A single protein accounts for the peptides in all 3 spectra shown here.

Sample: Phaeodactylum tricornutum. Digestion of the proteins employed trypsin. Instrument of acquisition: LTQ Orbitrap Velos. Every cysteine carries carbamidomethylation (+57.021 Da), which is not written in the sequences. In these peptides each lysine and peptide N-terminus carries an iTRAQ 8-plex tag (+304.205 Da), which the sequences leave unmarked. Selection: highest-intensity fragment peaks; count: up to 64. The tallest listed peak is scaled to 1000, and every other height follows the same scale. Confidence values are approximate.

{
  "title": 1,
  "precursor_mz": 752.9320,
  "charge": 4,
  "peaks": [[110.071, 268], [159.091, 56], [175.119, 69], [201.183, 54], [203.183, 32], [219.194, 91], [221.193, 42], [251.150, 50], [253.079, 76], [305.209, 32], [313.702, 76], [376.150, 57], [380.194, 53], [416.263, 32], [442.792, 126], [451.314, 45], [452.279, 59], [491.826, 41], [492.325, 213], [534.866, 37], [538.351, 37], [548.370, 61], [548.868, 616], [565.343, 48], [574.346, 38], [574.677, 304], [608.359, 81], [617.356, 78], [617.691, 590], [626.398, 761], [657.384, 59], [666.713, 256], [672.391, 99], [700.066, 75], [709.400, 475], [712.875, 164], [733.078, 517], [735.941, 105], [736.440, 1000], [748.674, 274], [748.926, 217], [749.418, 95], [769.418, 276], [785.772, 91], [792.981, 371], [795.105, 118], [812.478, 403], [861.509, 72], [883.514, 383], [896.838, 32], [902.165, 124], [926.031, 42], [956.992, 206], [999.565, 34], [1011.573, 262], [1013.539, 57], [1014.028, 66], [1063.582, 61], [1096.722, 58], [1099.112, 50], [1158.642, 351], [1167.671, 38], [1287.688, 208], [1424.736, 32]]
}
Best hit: FKVLPYDIHEFQAWPIQLR - almost certain, 99%
Fragment assignments:
immonium H 110.071
immonium W 159.091
y1 175.119
IH internal 251.150
y5++ 313.702
PYD internal 376.150
IHE internal 380.194
y3 416.263
b2++ 442.792
b1 452.279
b3++ 492.325
b4++ 548.868
b9+++ 574.677
b10+++ 617.691
y5 626.398
b11+++ 666.713
b12+++ 709.400
y11++ 712.875
b13+++ 733.078
b7++ 736.440
precursor-NH3++++ 748.674
precursor-NH3++++ isotope 748.926
y12++ 769.418
b8++ 792.981
b14+++ 795.105
y6 812.478
b9++ 861.509
y7 883.514
b10++ 926.031
y15++ 956.992
b11++ 999.565
y8 1011.573
y16++ 1013.539
b12++ 1063.582
b4 1096.722
b13++ 1099.112
y9 1158.642
y10 1287.688
y11 1424.736

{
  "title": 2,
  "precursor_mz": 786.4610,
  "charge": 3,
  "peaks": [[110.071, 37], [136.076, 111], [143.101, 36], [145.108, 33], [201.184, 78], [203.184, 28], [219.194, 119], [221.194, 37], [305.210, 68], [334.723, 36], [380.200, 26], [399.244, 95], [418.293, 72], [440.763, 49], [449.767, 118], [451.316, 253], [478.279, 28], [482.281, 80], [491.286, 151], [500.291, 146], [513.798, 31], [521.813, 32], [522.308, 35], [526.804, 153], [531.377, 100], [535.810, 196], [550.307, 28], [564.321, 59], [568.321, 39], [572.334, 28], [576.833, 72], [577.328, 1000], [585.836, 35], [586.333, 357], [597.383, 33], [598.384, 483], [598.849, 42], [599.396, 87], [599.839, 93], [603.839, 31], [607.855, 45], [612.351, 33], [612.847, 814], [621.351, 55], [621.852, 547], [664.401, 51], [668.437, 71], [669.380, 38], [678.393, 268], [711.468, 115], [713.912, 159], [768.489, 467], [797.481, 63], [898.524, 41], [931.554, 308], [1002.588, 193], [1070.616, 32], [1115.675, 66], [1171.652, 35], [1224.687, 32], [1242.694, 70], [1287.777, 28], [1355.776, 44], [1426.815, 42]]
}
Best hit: LLHETTATALAYGIFK - almost certain, 99%
Fragment assignments:
immonium H 110.071
immonium Y 136.076
cleaved tag 305.210
b3++ 334.723
b4++ 399.244
b1 418.293
b5-H2O++ 440.763
b5++ 449.767
y1 451.316
b6-H2O++ 491.286
b6++ 500.291
b7-H2O++ 526.804
b2 531.377
b7++ 535.810
b8-H2O++ 577.328
b8++ 586.333
y2 598.384
b9-H2O++ 612.847
b9++ 621.852
b3 668.437
b10++ 678.393
y3 711.468
b11++ 713.912
y4 768.489
b4 797.481
b5 898.524
y5 931.554
y6 1002.588
b7 1070.616
y7 1115.675
b8 1171.652
b9-H2O 1224.687
b9 1242.694
b10 1355.776
b11 1426.815

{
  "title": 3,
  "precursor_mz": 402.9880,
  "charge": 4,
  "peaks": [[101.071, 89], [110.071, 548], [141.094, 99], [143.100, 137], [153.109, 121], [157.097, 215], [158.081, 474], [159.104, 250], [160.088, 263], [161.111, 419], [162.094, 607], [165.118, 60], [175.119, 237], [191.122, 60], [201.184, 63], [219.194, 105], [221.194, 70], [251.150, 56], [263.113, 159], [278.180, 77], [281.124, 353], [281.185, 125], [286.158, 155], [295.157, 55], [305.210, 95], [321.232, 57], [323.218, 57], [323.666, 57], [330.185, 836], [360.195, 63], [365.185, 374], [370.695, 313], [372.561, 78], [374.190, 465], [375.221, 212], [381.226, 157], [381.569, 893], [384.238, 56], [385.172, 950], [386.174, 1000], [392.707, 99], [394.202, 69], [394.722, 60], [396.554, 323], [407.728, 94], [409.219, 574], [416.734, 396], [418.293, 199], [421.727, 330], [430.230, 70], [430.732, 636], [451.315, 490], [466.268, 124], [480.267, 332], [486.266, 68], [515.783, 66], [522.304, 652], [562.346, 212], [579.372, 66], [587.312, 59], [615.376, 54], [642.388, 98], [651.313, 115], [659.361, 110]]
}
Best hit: HM[Oxidation]GTIVAQK - almost certain, 99%
Fragment assignments:
immonium Q 101.071
immonium H 110.071
b2++ 295.157
cleaved tag 305.210
b3++ 323.666
b4-H2O++ 365.185
b4++ 374.190
b5-H2O++ 421.727
b5++ 430.732
y1 451.315
b6++ 480.267
b7++ 515.783
y2-NH3 562.346
y2 579.372

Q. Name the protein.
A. Heat shock protein Hsp70 (HSP70F, B7GE61).

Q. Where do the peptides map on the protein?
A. HMGTIVAQK (133-141), LLHETTATALAYGIFK (189-204), FKVLPYDIHEFQAWPIQLR (421-439).

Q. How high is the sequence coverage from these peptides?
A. Sequence coverage: 44/841 residues, 5%.